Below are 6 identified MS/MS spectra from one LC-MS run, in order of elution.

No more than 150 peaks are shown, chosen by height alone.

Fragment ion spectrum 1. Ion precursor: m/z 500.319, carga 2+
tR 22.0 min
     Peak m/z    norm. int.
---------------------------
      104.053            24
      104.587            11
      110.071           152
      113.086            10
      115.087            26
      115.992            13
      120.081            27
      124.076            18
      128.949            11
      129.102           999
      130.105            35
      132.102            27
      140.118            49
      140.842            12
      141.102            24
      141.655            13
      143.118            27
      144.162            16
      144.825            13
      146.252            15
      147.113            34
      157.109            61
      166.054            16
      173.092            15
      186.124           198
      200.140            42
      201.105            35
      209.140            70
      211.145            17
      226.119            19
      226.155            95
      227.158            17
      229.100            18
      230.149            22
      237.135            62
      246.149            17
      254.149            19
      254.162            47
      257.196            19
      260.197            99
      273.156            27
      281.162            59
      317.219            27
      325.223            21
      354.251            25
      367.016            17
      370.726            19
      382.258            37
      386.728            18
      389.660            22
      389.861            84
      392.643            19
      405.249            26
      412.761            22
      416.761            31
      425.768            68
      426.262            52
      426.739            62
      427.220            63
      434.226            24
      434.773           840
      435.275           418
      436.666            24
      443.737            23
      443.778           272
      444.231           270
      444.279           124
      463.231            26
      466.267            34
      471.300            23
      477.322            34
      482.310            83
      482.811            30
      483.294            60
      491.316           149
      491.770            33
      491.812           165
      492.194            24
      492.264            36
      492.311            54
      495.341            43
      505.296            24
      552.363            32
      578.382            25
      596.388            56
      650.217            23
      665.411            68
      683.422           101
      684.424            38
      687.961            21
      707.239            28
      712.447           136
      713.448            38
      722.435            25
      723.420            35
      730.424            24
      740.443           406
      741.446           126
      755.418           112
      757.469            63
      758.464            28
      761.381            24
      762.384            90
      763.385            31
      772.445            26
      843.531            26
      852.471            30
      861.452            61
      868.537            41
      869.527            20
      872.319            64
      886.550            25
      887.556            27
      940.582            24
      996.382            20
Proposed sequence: RPKLTSGKL
ID confidence: 99%
Other contenders: none found
Protein match: F-BAR domain only protein 2 (FCHO2, Q0JRZ9)
Organism: Homo sapiens
Fragment ions: 434.773 b8++ | 435.275 b8++ 13C | 740.443 b7+ | 491.812 p-NH3++ | 491.316 p-H2O++ | 712.447 a7+ | 741.446 b7+ 13C | 683.422 b6+ | 260.197 y2+ | 665.411 b6-H2O+ | 425.768 b8-H2O++ | 237.135 b2-NH3+ | 596.388 b5+ | 492.311 p-NH3++ 13C | 426.262 b8-NH3++ | 254.162 b2+ | 495.341 b4+ | 868.537 b8+ | 713.448 a7+ 13C | 684.424 b6+ 13C | 382.258 b3+ | 723.420 b7-NH3+ | 273.156 int SGK | 132.102 y1+ | 317.219 y3+ | 843.531 y8+ | 578.382 b5-H2O+ | 722.435 b7-H2O+ | 505.296 y5+ | 370.726 b7++

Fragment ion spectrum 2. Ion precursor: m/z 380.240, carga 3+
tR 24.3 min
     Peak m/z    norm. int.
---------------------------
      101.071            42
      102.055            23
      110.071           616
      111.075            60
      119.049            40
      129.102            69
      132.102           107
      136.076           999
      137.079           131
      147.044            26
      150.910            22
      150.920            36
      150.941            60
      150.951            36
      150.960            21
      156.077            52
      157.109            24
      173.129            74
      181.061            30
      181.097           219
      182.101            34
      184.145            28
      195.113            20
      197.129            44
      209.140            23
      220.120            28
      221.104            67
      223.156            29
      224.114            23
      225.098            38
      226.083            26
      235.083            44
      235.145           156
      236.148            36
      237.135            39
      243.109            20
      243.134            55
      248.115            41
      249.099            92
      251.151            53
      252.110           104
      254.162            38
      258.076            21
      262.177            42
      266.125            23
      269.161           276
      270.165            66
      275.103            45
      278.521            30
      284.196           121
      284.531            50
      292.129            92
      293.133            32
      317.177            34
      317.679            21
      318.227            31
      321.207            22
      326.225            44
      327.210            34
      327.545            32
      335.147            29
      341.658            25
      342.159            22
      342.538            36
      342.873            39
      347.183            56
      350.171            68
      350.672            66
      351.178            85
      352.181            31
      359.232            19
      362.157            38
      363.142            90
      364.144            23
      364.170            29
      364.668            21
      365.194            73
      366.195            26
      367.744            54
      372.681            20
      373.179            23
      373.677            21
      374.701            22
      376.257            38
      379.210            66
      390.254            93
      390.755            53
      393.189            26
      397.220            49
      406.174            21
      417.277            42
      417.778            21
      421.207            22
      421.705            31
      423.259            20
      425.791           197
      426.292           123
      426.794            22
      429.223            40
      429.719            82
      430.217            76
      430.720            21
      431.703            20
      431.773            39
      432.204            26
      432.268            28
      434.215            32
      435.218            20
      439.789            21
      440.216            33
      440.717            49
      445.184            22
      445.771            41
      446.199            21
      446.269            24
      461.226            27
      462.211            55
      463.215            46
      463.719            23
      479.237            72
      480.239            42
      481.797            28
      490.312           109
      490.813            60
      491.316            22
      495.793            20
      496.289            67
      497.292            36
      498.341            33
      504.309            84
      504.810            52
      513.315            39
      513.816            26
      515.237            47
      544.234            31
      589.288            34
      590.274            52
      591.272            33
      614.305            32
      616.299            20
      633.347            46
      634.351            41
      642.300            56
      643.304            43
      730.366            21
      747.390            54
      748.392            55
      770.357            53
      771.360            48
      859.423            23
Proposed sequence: RPLRKQVEL
ID confidence: 90%
Other contenders: none found
Protein match: General transcription factor II-I repeat domain-containing protein 1 (GTF2IRD1, Q9UHL9)
Organism: Homo sapiens
Fragment ions: 132.102 y1+ | 390.254 b6++ | 504.309 b8++ | 243.134 y2-H2O+ | 390.755 b6++ 13C | 504.810 b8++ 13C | 326.225 b5++ | 262.177 b4++ | 101.071 immonium Q | 237.135 b2-NH3+ | 254.162 b2+ | 102.055 immonium E | 439.789 b7++ | 495.793 b8-NH3++
Looks chimeric with: VYQNHVQHL, charge 3, m/z 379.86; its peaks: 269.161 y2+ | 397.220 y3+ | 496.289 y4+ | 633.347 y5+ | 642.300 b5+ | 747.390 y6+

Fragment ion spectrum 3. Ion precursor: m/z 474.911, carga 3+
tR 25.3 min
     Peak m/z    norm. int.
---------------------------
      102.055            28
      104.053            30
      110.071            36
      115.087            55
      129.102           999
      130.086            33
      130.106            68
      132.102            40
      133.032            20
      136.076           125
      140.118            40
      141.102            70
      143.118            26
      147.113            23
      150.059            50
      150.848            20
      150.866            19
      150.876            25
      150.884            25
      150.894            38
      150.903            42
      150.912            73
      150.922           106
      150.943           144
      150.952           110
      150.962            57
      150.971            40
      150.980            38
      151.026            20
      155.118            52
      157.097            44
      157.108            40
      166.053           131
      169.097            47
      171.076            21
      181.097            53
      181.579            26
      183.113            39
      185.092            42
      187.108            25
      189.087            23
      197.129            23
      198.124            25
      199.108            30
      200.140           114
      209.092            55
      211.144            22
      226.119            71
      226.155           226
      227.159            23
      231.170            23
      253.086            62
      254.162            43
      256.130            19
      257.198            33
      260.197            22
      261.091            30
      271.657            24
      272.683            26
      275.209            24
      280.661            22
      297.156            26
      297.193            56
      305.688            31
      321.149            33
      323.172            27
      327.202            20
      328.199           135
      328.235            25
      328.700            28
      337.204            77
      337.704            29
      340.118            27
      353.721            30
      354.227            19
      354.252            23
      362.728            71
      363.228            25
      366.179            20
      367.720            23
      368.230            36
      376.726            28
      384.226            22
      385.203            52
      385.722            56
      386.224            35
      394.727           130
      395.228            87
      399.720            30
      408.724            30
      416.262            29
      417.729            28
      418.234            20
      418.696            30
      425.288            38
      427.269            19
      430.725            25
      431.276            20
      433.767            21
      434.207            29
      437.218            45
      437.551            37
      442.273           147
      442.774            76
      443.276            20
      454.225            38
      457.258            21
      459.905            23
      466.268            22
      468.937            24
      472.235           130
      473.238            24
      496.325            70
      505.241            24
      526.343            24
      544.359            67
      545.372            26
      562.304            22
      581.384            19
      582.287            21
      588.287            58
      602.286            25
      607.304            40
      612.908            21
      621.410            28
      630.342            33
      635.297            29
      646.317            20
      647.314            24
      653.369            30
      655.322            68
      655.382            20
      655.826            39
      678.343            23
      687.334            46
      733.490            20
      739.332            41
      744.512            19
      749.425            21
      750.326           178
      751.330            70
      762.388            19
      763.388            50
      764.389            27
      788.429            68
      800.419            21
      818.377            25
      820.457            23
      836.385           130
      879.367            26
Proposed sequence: RPMSYDEKRQL
ID confidence: 99%
Other contenders: none found
Protein match: Bromodomain-containing protein 2 (BRD2, P25440)
Organism: Homo sapiens
Fragment ions: 750.326 b6+ | 328.199 y5-H2O++ | 472.235 b4+ | 136.076 immonium Y | 337.204 y5++ | 751.330 b6+ 13C | 788.429 y6+ | 544.359 y4+ | 385.203 b3+ | 254.162 b2+ | 607.304 a5+ | 132.102 y1+ | 454.225 b4-H2O+ | 104.053 immonium M | 635.297 b5+ | 416.262 y3+ | 337.704 y5++ 13C | 102.055 immonium E | 328.700 y5-H2O++ 13C | 879.367 b7+ | 272.683 y4++ | 473.238 b4+ 13C | 582.287 b9++ | 646.317 b10++ | 655.382 y5-H2O+

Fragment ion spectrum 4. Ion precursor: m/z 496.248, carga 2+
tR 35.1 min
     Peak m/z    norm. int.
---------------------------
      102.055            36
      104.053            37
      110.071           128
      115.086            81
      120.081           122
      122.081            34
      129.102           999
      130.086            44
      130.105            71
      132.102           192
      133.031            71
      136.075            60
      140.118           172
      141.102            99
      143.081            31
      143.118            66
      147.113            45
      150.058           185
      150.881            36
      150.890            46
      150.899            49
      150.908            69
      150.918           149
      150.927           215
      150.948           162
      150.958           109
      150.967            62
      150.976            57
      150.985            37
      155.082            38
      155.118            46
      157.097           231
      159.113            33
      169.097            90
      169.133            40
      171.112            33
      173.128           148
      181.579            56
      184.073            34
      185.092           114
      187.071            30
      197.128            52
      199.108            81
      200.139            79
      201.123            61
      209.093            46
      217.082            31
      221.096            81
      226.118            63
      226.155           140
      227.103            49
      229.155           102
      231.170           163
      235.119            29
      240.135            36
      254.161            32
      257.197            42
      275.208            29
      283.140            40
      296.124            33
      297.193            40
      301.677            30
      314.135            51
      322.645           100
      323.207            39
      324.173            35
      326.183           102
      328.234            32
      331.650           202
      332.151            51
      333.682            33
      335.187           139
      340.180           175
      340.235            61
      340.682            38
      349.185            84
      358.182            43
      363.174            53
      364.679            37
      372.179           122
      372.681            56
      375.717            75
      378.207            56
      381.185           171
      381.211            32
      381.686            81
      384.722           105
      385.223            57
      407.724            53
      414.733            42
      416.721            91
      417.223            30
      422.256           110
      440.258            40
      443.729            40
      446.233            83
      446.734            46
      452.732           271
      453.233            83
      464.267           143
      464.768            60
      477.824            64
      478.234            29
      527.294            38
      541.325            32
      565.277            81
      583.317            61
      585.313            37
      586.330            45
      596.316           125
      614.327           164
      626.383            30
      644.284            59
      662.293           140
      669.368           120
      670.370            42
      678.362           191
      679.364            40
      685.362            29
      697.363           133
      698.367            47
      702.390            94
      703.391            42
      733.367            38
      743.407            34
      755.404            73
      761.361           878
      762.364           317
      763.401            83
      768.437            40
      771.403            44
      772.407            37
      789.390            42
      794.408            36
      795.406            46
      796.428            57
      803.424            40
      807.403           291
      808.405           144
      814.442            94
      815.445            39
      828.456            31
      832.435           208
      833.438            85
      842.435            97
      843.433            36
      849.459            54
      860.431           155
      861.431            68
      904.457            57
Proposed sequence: SPELRSTAM
ID confidence: 99%
Other contenders: none found
Protein match: Serine/threonine-protein kinase mTOR (MTOR, P42345)
Organism: Homo sapiens
Fragment ions: 807.403 y7+ | 452.732 y8++ | 157.097 a2+ | 678.362 y6+ | 150.058 y1+ | 808.405 y7+ 13C | 185.092 b2+ | 842.435 b8+ | 814.442 a8+ | 453.233 y8++ 13C | 565.277 y5+ | 221.096 y2+ | 583.317 b5+ | 904.457 y8+ | 314.135 b3+ | 771.403 b7+ | 789.390 y7-H2O+ | 283.140 y5++ | 443.729 y8-H2O++ | 679.364 y6+ 13C | 815.445 a8+ 13C | 104.053 immonium M | 772.407 b7+ 13C | 102.055 immonium E | 843.433 b8+ 13C | 743.407 a7+ | 296.124 b3-H2O+

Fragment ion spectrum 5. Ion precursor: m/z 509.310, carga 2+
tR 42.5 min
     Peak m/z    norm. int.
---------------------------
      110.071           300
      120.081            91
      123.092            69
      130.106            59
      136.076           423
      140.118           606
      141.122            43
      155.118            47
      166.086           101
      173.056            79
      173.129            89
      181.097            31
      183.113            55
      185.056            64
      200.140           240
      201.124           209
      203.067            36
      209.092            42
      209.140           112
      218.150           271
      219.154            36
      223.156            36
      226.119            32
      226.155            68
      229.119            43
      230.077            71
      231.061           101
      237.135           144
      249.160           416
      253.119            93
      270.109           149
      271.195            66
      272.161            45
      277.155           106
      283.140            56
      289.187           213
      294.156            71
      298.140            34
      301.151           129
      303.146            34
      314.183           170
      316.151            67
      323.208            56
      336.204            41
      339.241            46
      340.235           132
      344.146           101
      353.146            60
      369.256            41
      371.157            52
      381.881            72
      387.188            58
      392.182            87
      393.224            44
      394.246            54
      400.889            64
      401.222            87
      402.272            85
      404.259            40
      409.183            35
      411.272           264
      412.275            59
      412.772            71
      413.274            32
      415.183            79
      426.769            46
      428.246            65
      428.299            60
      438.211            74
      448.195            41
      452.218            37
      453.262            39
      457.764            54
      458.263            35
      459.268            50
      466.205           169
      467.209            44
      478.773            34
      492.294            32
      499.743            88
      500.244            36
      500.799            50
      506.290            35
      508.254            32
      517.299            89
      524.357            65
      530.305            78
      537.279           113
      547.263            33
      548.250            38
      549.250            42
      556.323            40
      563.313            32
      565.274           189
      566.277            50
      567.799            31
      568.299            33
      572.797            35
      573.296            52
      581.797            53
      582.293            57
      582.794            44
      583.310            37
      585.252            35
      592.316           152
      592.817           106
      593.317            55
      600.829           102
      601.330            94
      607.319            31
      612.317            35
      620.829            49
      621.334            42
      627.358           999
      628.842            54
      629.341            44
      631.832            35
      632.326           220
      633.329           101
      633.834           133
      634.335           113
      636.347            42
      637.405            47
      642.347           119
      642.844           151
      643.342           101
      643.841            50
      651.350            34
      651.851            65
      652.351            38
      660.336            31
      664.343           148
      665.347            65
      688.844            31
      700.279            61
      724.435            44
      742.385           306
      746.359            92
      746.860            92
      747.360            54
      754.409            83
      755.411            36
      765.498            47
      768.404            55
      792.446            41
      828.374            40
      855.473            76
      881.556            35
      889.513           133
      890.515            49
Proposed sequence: KPLKANLSF
ID confidence: 90%
Other contenders: none found
Protein match: Intermembrane lipid transfer protein VPS13B (VPS13B, Q7Z7G8)
Organism: Homo sapiens
Fragment ions: 889.513 y8+ | 166.086 y1+ | 253.119 y2+ | 120.081 immonium F | 226.155 b2+ | 500.799 p-NH3++ | 890.515 y8+ 13C | 765.498 b7+ | 339.241 b3+ | 426.769 b8++

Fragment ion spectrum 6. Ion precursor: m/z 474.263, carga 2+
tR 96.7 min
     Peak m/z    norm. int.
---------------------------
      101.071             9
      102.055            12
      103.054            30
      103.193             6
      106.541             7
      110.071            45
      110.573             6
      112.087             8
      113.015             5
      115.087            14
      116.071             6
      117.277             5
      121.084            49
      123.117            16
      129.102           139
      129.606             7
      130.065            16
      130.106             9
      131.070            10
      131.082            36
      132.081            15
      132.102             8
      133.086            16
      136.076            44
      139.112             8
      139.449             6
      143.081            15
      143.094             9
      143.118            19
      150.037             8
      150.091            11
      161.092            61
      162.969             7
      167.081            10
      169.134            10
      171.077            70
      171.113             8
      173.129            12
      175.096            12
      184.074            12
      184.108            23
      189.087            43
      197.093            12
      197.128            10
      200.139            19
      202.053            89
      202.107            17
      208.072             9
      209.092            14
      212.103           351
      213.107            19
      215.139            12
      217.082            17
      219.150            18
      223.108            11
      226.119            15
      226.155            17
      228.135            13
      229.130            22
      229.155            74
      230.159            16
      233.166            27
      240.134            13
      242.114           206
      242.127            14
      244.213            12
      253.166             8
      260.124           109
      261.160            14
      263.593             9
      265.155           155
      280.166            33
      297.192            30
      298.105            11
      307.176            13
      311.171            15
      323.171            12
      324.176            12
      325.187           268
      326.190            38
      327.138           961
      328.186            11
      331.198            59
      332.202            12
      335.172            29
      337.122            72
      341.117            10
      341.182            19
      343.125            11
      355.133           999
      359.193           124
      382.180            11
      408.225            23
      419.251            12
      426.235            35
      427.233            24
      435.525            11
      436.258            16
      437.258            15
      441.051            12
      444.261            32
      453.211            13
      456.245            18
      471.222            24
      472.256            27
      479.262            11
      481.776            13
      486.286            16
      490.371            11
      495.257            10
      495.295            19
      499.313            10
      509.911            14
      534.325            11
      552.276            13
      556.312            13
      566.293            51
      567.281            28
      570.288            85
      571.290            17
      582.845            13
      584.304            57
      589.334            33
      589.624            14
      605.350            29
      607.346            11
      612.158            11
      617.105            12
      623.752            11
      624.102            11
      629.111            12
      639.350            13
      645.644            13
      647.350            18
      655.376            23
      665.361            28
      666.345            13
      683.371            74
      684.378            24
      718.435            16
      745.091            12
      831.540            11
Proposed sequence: TSAVPNLFV
ID confidence: 99%
Other contenders: none found
Protein match: Alpha-adducin (ADD1, P35611)
Organism: Homo sapiens
Fragment ions: 242.114 b3-H2O+ | 265.155 y2+ | 359.193 b4+ | 260.124 b3+ | 570.288 b6+ | 683.371 b7+ | 171.077 b2-H2O+ | 161.092 a2+ | 331.198 a4+ | 189.087 b2+ | 589.334 y5+ | 665.361 b7-H2O+ | 684.378 b7+ 13C | 655.376 a7+ | 341.182 b4-H2O+ | 456.245 b5+ | 571.290 b6+ 13C | 666.345 b7-NH3+ | 552.276 b6-H2O+ | 332.202 a4+ 13C

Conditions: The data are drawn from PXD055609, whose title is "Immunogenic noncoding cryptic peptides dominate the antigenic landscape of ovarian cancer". Taxonomy: Homo sapiens. The study asks whether HLA class I presents immunogenic cryptic peptides from noncoding genomic regions in ovarian cancer. HLA-I immunopeptidomics combined with RNA sequencing was applied to five metastatic ovarian tumors, and prioritized cryptic peptides were tested for stimulation of autologous CD8+ T cells. Sample details: clinical group: metastatic ovarian cancer; extract: HLA class I immunopeptidome. Digestion protocol: none (no protease). The fragmentation method was HCD, and the measurements were made on Orbitrap Eclipse.